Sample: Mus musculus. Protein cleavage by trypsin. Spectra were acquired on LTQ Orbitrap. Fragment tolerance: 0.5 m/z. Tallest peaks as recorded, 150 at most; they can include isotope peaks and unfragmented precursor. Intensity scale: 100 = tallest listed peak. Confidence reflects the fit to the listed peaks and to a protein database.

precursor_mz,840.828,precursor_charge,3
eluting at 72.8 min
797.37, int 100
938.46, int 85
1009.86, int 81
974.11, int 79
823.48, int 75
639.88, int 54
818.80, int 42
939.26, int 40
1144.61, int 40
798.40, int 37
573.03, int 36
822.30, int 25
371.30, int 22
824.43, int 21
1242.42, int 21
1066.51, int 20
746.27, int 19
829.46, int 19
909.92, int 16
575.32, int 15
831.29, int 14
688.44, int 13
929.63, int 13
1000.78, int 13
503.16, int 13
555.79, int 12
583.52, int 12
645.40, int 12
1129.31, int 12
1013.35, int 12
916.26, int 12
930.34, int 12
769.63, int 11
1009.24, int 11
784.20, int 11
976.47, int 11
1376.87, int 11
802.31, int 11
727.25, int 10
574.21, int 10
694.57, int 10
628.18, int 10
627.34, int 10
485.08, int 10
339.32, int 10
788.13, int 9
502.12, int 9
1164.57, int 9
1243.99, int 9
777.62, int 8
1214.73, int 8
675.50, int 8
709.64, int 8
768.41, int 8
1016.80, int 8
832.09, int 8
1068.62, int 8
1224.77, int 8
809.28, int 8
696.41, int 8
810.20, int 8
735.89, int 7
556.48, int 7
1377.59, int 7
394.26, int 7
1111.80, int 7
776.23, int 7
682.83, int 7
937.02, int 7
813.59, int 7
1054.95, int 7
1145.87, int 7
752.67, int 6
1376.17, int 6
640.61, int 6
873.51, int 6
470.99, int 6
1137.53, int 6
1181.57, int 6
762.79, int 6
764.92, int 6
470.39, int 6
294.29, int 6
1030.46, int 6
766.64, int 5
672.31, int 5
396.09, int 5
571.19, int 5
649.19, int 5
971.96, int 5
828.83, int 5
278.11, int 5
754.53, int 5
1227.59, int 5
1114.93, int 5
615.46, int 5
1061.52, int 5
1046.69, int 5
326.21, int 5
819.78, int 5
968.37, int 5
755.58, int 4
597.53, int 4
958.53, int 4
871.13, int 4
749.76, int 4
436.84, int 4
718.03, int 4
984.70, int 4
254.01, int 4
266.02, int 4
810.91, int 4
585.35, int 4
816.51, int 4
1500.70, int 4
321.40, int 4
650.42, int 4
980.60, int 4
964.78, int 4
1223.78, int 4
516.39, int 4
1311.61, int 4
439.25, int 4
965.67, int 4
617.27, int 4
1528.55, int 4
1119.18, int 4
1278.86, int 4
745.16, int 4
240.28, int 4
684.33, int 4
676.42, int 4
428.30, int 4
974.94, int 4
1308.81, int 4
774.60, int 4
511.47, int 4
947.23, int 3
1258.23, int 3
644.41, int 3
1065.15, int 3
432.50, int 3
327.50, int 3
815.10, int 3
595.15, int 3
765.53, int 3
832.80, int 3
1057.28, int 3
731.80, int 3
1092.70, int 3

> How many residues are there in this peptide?
It has 25 residues.

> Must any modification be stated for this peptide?
Yes, specifically carbamidomethylation on C4, a heavy SILAC label on K14 and a heavy SILAC label on K25.

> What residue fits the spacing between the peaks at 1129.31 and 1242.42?
The spacing comes out at 113.11. That corresponds to leucine or isoleucine (L/I), residue mass 113.08.

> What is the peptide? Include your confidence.
SAAC(+57.02)LAAGNTLVLK(+6.02)PAQVTPLTALK(+6.02)
Chance of being right: 0.99

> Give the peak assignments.
266.02 y2+, 485.08 b5-H2O+, 503.16 b5+, 573.03 y11++, 627.34 b7-H2O+, 639.88 y12++, 645.40 b7+, 696.41 y13++, 746.27 y14++, 802.31 y15++, 909.92 y17++, 929.63 y18-H2O++, 938.46 y18++, 974.11 y19++, 976.47 y9+, 1000.78 y20-H2O++, 1009.86 y20++, 1013.35 b11-NH3+, 1030.46 b11+, 1066.51 y21++, 1129.31 b12+, 1144.61 y11+, 1242.42 b13+, 1278.86 y12+, 1376.87 b14+